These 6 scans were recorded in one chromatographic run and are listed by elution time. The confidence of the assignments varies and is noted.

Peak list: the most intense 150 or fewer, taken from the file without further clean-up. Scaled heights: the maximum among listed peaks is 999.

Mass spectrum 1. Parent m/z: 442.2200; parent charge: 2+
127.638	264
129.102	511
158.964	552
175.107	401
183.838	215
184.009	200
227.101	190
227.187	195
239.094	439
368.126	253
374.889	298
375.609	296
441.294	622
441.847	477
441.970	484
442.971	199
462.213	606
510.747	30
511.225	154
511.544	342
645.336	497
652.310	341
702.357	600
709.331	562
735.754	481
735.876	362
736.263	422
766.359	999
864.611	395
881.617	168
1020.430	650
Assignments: none
Leading candidate: unknown

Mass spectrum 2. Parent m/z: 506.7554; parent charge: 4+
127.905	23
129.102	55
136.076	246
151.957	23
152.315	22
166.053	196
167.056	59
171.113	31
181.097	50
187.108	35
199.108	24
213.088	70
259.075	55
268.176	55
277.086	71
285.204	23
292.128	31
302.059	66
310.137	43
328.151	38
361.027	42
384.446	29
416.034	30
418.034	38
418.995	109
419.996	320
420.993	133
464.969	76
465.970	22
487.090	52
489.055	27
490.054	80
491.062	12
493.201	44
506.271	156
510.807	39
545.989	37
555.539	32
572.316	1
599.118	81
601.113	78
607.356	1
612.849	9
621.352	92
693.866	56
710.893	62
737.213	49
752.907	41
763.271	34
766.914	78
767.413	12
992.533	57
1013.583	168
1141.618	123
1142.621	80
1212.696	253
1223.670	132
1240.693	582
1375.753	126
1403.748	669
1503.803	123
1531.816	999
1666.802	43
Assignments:
y1: 166.053
y4: 493.201
b2: 285.204
b10: 1141.618
b11: 1240.693
b12: 1403.748
b13: 1531.816
y2-18: 277.086
b2-17: 268.176
b11-17: 1223.670
b12-17^2: 693.866
a11: 1212.696
a12: 1375.753
internal-PT-28: 171.113
internal-PT-18: 181.097
internal-PT: 199.108
internal-YQ: 292.128
internal-PTE: 328.151
immonium Y: 136.076
y1 isotope: 167.056
b10 isotope: 1142.621
Leading candidate: KRPSAPFRSNVYQPTEM(ox)
Probability correct: 0.90

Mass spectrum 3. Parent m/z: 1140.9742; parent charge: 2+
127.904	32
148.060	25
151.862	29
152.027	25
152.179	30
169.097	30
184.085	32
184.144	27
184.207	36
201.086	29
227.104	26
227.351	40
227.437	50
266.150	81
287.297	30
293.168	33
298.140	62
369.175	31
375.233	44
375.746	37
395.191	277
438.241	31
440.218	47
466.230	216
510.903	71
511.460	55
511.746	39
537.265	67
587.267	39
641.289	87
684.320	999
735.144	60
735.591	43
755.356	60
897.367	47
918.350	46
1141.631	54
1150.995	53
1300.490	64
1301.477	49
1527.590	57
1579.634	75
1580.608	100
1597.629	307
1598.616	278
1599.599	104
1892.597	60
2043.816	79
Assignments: none
Leading candidate: no confident match

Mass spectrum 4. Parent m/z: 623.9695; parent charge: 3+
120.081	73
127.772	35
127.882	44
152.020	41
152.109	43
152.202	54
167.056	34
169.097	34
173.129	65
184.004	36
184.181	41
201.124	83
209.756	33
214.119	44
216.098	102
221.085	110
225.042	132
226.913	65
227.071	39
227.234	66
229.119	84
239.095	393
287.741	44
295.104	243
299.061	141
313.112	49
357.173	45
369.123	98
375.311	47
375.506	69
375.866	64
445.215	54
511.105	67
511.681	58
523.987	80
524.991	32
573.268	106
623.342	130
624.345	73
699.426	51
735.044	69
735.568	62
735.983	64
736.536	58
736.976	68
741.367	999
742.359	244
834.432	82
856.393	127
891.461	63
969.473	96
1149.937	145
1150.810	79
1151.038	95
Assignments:
y5: 573.268
y7: 741.367
y8: 856.393
y9: 969.473
b2: 229.119
b3: 357.173
a2: 201.124
Leading candidate: LDQSELSQLDPASSRSH
Probability correct: 0.90

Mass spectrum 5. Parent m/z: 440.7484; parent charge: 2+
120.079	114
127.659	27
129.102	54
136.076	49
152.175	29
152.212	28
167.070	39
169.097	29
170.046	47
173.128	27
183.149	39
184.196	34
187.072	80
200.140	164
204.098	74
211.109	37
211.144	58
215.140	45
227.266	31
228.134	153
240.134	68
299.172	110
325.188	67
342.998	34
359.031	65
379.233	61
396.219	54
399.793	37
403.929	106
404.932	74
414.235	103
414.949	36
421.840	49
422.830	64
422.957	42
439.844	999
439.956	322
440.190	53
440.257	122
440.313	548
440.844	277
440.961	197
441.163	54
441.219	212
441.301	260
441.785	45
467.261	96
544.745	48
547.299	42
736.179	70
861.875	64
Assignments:
y2: 204.098
y4: 414.235
b2: 228.134
b3: 299.172
b5: 467.261
y2-17: 187.072
b2-17: 211.109
a2: 200.140
internal-APA: 240.134
internal-PLN: 325.188
internal-PAPL: 379.233
Leading candidate: NLAPAPLNA
Probability correct: 0.90

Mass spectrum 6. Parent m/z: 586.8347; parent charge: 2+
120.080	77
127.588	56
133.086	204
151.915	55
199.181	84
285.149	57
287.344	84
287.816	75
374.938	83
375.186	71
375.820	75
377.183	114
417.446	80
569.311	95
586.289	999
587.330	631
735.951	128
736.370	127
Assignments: none
Leading candidate: no reliable match

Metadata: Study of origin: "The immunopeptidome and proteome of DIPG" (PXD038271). Sample origin: Homo sapiens. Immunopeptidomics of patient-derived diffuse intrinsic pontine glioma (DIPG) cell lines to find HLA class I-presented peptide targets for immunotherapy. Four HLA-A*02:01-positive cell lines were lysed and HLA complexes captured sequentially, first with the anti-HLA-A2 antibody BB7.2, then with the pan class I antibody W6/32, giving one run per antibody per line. Recorded for this sample: strain: SU-DIPG38; material: cultured cells; health: diffuse intrinsic pontine glioma; medium: tumor stem medium; extract: HLA-A2 peptide pull-down (BB7.2); method: Q Exactive Plus, nanoLC-MS/MS DDA. The analysis was done without digesting the sample with a protease.